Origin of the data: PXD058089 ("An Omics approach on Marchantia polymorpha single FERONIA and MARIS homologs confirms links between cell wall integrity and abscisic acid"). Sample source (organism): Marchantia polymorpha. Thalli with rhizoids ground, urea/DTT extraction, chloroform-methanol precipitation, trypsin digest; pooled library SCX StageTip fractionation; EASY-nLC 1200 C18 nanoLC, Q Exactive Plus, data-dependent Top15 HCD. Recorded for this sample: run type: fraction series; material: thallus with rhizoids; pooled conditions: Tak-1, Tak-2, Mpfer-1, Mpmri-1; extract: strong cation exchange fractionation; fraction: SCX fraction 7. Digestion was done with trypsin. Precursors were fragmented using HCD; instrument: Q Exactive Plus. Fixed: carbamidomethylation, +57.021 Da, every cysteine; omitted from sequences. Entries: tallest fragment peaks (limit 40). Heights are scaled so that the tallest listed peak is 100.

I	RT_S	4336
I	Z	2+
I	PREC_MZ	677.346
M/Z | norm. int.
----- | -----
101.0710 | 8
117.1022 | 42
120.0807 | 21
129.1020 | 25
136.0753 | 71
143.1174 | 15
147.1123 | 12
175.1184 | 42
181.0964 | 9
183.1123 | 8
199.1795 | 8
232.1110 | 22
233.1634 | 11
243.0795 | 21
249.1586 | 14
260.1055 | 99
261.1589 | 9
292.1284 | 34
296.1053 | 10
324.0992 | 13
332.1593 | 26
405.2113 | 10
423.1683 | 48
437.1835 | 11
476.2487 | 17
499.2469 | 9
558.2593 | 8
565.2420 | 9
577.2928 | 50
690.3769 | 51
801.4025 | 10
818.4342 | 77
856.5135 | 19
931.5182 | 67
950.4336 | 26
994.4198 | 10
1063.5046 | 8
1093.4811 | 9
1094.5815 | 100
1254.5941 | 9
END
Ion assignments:
y1 +R	175.1184
y4 +SVD	476.2487
y5 +T	577.2928
y6 +I	690.3769
y7 +Q	818.4342
y8 +L	931.5182
y9 +Y	1094.5815
b2 +VC	260.1055
b3 +Y	423.1683
y7-NH3	801.4025
a2	232.1110
int(CY-CO)	296.1053
int(CY)	324.0992
int(YLQ)	405.2113
int(CYL)	437.1835
int(CYLQ)	565.2420
Q immonium	101.0710
Y immonium	136.0753
Proposed sequence: VCYLQITSVDR - 0.99
Elemental formula: C58H96N16O19S; Calculated monoisotopic mass: 1352.6758 Da; Explained intensity: 67%; Protein match: C2 DOCK-type domain-containing protein (AXG93_4542s1580, A0A176W0N7); Protein's organism: Marchantia polymorpha; Measured neutral mass: 1352.677 Da